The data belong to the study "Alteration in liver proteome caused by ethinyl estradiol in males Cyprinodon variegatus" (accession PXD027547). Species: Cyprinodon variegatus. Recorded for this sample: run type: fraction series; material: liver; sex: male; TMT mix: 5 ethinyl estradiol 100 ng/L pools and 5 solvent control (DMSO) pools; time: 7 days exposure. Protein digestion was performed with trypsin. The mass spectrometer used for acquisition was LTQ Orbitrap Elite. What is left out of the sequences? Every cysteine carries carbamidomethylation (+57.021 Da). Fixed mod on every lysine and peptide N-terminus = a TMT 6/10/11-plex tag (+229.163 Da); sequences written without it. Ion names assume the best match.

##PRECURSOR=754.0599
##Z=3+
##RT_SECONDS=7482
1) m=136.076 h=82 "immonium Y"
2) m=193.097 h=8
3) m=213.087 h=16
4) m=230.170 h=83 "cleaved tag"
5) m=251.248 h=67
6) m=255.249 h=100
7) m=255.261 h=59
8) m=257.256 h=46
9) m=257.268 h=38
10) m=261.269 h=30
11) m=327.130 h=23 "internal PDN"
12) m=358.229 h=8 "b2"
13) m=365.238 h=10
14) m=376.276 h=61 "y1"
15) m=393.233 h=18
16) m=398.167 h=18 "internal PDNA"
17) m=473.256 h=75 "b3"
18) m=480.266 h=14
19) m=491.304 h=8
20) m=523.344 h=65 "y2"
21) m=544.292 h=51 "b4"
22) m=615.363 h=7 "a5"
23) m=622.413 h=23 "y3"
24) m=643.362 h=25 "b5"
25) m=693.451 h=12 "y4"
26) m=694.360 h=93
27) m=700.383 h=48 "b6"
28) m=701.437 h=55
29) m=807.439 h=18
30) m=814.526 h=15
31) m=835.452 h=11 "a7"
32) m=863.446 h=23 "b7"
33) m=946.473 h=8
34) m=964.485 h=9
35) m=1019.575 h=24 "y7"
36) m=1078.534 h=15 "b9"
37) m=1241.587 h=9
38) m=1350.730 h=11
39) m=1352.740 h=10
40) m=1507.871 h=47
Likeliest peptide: GAN(deam)AVGYTNYPDNAVFK, confident, 98%
Error: +0.1 ppm
Matched intensity: 49%
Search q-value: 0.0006
Observed mass: 2259.158 Da
Residues whose order the peaks leave open: G1-A2, T8-N9, P11-N13